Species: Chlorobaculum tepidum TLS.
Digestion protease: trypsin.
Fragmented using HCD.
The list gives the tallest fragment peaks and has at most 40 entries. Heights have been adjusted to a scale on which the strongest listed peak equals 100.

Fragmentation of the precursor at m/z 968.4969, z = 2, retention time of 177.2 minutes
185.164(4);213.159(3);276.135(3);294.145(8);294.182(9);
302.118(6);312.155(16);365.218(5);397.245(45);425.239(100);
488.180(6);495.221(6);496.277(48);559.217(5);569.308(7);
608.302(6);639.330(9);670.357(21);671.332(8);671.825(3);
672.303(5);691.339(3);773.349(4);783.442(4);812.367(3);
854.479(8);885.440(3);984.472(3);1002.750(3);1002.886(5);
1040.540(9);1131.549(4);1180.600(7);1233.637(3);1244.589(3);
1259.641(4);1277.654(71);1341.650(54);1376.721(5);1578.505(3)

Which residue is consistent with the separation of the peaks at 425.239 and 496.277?
Delta = 71.038; match: alanine (A) (residue mass 71.037).

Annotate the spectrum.
y2 +FK	294.182
y3 +A	365.218
y5 +GF	569.308
y6 +T	670.357
y7 +I	783.442
y8 +A	854.479
y10 +GE	1040.540
y12 +GM(ox)	1244.589
y13 +P	1341.650
y13 2+	671.332
b3 +(pyro)-QSL	312.155
b4 +L	425.239
b5 +A	496.277
y12-CH4SO	1180.600
y13-CH4SO	1277.654
y13-CH4SO 2+	639.330
y14-CH4SO	1376.721
b3-H2O	294.145
a4	397.245
GFA internal	276.135
PGM(ox) internal	302.118
PGM(ox)GE internal	488.180
PGM(ox)GEA internal	559.217

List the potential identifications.
1. (pyro)-QSLLAVPGM(ox)GEAITGFAFK (very high)